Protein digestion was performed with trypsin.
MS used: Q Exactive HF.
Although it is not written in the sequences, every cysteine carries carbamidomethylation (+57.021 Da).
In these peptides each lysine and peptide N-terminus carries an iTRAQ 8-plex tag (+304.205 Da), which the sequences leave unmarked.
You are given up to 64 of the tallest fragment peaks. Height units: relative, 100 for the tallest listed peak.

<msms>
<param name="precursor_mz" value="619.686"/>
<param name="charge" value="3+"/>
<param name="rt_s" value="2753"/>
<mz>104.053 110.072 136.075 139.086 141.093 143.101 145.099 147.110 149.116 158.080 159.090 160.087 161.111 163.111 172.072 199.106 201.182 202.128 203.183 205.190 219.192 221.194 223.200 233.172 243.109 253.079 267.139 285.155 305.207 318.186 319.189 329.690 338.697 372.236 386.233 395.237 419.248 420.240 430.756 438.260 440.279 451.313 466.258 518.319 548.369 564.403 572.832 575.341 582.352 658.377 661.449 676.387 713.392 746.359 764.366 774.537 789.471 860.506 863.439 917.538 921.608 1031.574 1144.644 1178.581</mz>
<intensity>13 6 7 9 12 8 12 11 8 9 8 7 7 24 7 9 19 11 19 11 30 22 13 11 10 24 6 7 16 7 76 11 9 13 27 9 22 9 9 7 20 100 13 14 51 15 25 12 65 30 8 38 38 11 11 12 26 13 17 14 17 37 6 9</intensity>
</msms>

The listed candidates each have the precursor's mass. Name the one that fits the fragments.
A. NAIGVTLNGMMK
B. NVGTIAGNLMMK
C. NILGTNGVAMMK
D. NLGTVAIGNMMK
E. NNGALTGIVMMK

Choice B, NVGTIAGNLMMK.

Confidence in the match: very strong
Assigned peaks: 451.313 is y(1); 582.352 is y(2); 713.392 is y(3); 419.248 is b(1); 518.319 is b(2); 575.341 is b(3); 676.387 is b(4); 789.471 is b(5); 860.506 is b(6); 1031.574 is b(8); 1144.644 is b(9); 658.377 is b(4)-H2O; 285.155 is int. GNL; 104.053 is imm M; 305.207 is intact tag